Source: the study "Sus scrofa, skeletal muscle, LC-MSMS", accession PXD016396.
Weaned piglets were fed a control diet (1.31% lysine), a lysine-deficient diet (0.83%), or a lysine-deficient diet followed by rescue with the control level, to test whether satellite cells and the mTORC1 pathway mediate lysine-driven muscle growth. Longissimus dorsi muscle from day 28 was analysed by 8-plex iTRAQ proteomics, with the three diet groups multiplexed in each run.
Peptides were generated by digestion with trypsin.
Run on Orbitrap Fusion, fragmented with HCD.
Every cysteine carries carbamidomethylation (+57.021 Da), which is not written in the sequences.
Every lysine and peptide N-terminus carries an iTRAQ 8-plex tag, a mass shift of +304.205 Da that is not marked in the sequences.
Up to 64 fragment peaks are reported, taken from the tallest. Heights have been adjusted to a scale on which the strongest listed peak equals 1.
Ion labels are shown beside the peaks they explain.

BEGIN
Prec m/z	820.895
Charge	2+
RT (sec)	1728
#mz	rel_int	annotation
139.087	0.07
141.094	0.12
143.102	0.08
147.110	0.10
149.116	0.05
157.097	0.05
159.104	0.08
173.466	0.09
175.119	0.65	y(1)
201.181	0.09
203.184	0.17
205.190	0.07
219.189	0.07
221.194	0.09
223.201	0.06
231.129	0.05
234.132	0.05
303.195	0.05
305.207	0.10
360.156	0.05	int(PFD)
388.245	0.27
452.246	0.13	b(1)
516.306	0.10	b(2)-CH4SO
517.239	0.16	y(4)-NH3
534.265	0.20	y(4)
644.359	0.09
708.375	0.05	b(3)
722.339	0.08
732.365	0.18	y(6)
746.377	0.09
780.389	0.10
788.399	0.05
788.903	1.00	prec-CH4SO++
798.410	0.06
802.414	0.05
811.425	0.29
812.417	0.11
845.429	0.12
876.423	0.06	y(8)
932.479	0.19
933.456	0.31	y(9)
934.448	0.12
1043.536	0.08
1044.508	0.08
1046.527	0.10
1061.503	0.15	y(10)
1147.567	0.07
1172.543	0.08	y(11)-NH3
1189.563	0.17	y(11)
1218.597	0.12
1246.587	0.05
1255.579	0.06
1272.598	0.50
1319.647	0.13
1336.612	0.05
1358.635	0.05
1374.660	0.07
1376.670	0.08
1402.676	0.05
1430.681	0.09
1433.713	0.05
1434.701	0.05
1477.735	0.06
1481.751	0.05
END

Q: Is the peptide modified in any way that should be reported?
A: Yes, this peptide carries oxidation on M1.

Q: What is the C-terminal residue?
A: Arginine, i.e. R.

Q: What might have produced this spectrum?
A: M(+15.99)QQGGSPTPFDR [99%]

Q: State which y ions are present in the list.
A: y1, y4, y6, y8, y9, y10 and y11.

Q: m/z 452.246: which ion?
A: The peak at m/z 452.246 is the ion b(1), which here means the first residue (M), charge 1+.

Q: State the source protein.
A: ATP-dependent 6-phosphofructokinase (A0A480SJI7), residues 689 to 700 (other genes whose proteins hold it: 3).

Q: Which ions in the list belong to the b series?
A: b1 and b3.